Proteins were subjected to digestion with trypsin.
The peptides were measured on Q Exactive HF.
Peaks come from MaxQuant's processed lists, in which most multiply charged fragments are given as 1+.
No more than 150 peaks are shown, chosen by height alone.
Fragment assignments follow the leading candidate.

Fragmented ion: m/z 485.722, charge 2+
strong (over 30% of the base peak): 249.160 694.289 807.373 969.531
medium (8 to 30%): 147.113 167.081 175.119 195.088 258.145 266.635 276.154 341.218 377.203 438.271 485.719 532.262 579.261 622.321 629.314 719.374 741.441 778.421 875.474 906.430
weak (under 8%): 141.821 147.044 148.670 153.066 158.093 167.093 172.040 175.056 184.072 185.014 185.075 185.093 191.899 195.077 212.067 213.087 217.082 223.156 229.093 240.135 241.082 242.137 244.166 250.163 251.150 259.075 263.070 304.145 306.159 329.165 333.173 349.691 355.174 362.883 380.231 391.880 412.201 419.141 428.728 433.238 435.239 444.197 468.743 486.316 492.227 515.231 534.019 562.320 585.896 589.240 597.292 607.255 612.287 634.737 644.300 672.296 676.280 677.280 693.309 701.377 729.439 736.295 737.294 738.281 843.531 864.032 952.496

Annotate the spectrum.
147.11 y1, 249.16 a2, 250.16 a2 13C, 258.15 y2-H2O, 276.15 y2, 377.20 y3, 419.14 internal DSDT, 485.72 prec++, 492.23 y4, 579.26 y5, 676.28 y6-H2O, 677.28 b6-H2O, 694.29 y6, 807.37 y7

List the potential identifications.
YLDSDTEK (confidence 0.99)